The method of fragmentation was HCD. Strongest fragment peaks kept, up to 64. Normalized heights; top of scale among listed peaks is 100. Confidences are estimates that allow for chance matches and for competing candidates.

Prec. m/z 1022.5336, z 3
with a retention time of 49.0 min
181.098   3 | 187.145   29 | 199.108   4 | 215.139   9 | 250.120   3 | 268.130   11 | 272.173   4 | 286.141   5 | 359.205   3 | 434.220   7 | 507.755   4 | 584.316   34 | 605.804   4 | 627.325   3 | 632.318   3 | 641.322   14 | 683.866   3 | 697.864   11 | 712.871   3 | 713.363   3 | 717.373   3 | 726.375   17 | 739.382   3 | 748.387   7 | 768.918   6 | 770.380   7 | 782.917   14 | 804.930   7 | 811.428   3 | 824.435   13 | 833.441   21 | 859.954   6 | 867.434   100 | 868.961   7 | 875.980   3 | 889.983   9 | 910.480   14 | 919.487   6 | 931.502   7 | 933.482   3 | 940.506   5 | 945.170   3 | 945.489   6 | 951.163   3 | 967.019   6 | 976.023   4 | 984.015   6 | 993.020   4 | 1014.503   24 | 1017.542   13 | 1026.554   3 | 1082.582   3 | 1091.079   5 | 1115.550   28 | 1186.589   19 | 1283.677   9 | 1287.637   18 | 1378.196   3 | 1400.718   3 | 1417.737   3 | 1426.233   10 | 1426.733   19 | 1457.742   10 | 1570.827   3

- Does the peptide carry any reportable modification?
  No, none.

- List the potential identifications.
  TLPTSPAGAHGPHSLALGLTATFPGEPGASPR - 0.99

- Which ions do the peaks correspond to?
  181.098 [int. PT-H2O]; 187.145 [a2]; 199.108 [int. PT]; 215.139 [b2]; 268.130 [int. PTS-H2O]; 272.173 [y2]; 286.141 [int. PTS]; 359.205 [y3]; 434.220 [y9 2+]; 507.755 [y10 2+]; 584.316 [y6]; 712.871 [b15 2+]; 713.363 [y7]; 739.382 [b16-H2O 2+]; 748.387 [b16 2+]; 770.380 [y8]; 804.930 [b17 2+]; 824.435 [b18-H2O 2+]; 833.441 [b18 2+]; 867.434 [y9]; 889.983 [b19 2+]; 931.502 [b20-H2O 2+]; 933.482 [b10]; 940.506 [b20 2+]; 951.163 [y30 3+]; 967.019 [b21-H2O 2+]; 976.023 [b21 2+]; 1014.503 [y10]; 1017.542 [b22-H2O 2+]; 1026.554 [b22 2+]; 1091.079 [b23-H2O 2+]; 1115.550 [y11]; 1186.589 [y12]; 1283.677 [y27 2+]; 1287.637 [y13]; 1400.718 [y14]; 1426.233 [y30 2+]; 1426.733 [y30 2+ 13C]; 1457.742 [y15]; 1570.827 [y16]